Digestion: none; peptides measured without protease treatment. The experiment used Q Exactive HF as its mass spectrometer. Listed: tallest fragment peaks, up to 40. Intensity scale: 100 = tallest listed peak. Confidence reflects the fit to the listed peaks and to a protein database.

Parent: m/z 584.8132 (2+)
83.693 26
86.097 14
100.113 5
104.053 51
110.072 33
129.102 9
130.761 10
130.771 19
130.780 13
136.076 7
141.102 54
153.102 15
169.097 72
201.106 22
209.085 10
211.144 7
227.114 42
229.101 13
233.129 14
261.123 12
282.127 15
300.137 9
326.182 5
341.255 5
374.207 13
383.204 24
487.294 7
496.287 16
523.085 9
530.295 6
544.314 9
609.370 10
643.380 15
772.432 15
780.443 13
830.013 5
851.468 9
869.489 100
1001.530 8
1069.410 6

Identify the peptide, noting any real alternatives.
APMPYLIGVHA, secure

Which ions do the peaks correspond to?
L/I immonium 86.097; M immonium 104.053; H immonium 110.072; Y immonium 136.076; a2+ 141.102; b2+ 169.097; PM-CO internal 201.106; y2+ 227.114; PM internal 229.101; PY-CO internal 233.129; PY internal 261.123; b3-H2O+ 282.127; b3+ 300.137; y3+ 326.182; PYL internal 374.207; y4+ 383.204; PYLI internal 487.294; y5+ 496.287; PYLIG internal 544.314; y6+ 609.370; PYLIGV internal 643.380; y7+ 772.432; y8+ 869.489